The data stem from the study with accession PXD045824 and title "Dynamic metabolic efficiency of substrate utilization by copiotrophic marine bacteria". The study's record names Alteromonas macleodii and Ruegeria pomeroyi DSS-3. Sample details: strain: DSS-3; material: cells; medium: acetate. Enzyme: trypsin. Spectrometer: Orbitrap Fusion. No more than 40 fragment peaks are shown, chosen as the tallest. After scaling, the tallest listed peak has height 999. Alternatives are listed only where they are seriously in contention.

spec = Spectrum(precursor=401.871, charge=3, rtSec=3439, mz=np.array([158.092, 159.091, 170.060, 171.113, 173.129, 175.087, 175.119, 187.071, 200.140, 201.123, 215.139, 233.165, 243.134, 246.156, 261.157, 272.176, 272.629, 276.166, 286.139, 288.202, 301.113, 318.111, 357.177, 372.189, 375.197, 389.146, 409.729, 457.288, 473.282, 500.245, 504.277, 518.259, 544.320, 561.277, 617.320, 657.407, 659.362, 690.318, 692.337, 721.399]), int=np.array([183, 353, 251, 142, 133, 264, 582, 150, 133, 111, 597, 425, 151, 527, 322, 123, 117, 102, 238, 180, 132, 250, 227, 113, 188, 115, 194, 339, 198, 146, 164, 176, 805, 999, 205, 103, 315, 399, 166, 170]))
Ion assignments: y2 (261.157) | y5 (617.320) | y4 (518.259) | y4-H2O (500.245) | b2 (171.113) | y3-NH3 (372.189)
Candidate sequences:
  VAMDAVVEQNK (prob. 90%)
PTMs: none
Share of listed intensity explained: 11%
Bond coverage: 4 of 10
Protein: Pyruvate carboxylase (pyc, Q5LU87)
Species: Ruegeria pomeroyi
Observed mass: 1202.591 Da